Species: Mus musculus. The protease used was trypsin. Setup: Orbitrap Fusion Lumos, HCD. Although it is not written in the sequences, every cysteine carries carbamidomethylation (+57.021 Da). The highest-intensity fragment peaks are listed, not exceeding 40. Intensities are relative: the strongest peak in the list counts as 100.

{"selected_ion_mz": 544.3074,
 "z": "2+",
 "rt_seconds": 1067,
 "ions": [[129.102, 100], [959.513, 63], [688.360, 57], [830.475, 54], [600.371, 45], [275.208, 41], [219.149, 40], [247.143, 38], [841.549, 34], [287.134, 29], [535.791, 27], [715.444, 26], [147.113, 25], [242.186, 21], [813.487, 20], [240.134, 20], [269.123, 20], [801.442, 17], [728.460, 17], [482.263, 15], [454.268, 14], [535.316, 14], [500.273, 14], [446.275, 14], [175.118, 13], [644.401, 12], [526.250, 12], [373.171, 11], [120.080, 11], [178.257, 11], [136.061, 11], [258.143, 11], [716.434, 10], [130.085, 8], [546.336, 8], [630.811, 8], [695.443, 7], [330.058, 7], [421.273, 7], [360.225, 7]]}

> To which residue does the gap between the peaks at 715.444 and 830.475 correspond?
Taking the difference yields 115.031, in agreement with aspartate (D), residue mass 115.027.

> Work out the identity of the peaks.
ion	m/z
y9	959.513
y8	830.475
parent-NH3^2	535.791
y7	715.444
b2-H2O	240.134
y4	446.275
y1	175.118
y6	644.401
b5-NH3	526.250
b3	373.171
b2	258.143

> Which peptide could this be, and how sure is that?
KEDAVVAISR
Confidence in the match: 0.99
Lower-ranked matches: none in contention

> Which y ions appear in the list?
y1, y4, y6, y7, y8 and y9.

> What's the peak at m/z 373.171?
mz=373.171; ion=b3; description=the first 3 residues (KED), charge 1+

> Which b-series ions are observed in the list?
b2 and b3.